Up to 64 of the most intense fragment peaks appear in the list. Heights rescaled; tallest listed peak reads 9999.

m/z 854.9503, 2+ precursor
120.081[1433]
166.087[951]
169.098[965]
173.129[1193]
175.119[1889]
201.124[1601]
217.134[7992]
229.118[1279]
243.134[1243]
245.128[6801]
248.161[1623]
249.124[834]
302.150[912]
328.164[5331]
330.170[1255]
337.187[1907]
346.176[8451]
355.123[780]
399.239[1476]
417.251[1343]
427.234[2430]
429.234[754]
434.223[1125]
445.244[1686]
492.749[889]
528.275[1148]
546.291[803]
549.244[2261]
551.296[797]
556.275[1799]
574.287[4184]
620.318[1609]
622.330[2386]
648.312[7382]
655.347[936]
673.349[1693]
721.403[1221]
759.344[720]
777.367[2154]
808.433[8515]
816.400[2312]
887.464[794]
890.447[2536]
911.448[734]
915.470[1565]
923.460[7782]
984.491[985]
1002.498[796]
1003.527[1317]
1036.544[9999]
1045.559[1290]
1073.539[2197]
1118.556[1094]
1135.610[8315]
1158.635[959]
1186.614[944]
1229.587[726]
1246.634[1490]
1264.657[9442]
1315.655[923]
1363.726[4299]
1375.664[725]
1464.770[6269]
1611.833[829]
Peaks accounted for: 175.12 = y1 +R; 551.30 = y4 +NYV; 622.33 = y5 +A; 721.40 = y6 +V; 808.43 = y7 +S; 923.46 = y8 +D; 1036.54 = y9 +I; 1135.61 = y10 +V; 1264.66 = y11 +E; 1363.73 = y12 +V; 1464.77 = y13 +T; 1611.83 = y14 +F; 245.13 = b2 +PF; 346.18 = b3 +T; 445.24 = b4 +V; 574.29 = b5 +E; 673.35 = b6 +V; 1246.63 = y11-H2O; 328.16 = b3-H2O; 427.23 = b4-H2O; 556.28 = b5-H2O; 655.35 = b6-H2O; 217.13 = a2; 417.25 = a4; 546.29 = a5; 173.13 = TV-CO internal; 201.12 = TV internal; 229.12 = VE internal; 249.12 = FT internal; 429.23 = TVEV internal; 120.08 = imm. F
Peptide candidates:
#1 PFTVEVIDSVANYVR [99%]
Mods: none | Calculated monoisotopic mass: 1707.8832 Da | Error: +1.7 ppm | Explained intensity: 70% | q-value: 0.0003 | Protein's organism: Drosophila melanogaster

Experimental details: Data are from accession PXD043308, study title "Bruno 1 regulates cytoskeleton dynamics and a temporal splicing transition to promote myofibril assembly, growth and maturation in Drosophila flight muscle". The origin of the sample is Drosophila melanogaster. Conditions of this sample: material: flight muscle. The digestion used trypsin. Acquisition details: instrument Q Exactive HF, fragmentation HCD.